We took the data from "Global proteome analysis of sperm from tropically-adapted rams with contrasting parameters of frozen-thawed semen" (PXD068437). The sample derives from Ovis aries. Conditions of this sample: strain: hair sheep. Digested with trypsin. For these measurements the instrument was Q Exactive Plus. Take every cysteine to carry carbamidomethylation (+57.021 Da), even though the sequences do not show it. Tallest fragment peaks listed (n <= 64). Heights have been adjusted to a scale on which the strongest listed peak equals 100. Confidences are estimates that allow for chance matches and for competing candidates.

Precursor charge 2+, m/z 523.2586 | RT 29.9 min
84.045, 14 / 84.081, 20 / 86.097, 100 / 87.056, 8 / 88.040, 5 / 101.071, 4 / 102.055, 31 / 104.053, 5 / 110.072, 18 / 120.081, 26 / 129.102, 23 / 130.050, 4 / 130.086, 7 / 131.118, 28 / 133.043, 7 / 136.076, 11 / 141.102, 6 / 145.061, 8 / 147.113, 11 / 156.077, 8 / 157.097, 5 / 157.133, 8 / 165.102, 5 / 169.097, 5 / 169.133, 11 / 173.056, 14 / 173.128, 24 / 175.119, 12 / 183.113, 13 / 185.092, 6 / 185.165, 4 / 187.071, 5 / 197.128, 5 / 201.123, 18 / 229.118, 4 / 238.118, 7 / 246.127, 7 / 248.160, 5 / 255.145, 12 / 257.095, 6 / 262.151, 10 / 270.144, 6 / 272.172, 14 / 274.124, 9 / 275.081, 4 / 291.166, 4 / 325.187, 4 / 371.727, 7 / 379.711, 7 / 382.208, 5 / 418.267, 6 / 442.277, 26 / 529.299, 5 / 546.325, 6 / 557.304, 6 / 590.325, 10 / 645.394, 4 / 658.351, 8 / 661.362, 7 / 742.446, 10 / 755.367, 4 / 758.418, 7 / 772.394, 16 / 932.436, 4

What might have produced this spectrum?
LCNTDGLPR (99%)

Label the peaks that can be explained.
imm L/I at 86.097 | imm N at 87.056 | imm D at 88.040 | imm C(cam) at 133.043 | y(1) at 175.119 | a(2) at 246.127 | y(2)-NH3 at 255.145 | y(2) at 272.172 | b(2) at 274.124 | y(4) at 442.277 | y(5) at 557.304 | y(6) at 658.351 | y(7)-NH3 at 755.367 | y(7) at 772.394

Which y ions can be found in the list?
y1, y2, y4, y5, y6 and y7.

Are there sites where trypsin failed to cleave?
It has none.

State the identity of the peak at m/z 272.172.
The peak at m/z 272.172 is y(2): the last 2 residues (PR), charge 1+.

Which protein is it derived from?
Mannosidase alpha class 2C member 1 (MAN2C1, A0AC11CFF1), residues 480 to 488.